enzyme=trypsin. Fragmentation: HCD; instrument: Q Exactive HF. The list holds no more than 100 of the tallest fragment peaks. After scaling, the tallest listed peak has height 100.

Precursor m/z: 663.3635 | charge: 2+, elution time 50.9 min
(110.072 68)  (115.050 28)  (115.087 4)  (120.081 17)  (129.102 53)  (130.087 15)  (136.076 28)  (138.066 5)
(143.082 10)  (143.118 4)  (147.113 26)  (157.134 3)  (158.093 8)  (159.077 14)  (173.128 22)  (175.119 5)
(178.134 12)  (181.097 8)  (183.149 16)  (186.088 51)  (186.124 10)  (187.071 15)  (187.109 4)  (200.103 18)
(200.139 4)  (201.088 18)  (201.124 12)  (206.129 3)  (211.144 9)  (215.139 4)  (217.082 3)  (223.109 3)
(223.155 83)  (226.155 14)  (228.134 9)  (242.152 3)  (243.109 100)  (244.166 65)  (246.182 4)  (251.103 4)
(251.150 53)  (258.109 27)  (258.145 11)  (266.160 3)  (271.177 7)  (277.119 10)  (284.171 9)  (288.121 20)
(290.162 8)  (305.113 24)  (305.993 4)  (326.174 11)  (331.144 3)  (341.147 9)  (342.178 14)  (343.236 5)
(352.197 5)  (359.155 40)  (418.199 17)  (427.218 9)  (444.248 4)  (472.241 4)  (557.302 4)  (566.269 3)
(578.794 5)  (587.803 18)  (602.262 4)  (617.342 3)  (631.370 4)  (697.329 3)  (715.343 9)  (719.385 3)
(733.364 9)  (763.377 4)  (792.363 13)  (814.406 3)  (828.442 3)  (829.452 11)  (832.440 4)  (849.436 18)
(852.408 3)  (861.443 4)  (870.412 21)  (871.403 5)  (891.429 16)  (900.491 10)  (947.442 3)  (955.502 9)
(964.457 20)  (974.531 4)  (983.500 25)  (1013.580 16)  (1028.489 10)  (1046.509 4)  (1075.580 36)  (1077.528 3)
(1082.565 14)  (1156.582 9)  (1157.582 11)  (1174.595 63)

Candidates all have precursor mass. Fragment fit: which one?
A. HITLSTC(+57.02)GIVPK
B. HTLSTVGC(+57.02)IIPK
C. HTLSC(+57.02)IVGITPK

A. The b and y ion matches total 11 for A, 6 for B and 6 for C.

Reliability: high, 99%
Ion assignments: y1 = 147.113, y2 = 244.166, y3 = 343.236, y8 = 861.443, y9 = 974.531, y10 = 1075.580, b2 = 251.150, b3 = 352.197, b8 = 870.412, b9 = 983.500, b10 = 1082.565, y1-H2O = 129.102, y1-NH3 = 130.087, y2-H2O = 226.155, b8-H2O = 852.408, a2 = 223.155, a9 = 955.502, internal C(+57.02)GI = 331.144, H immonium = 110.072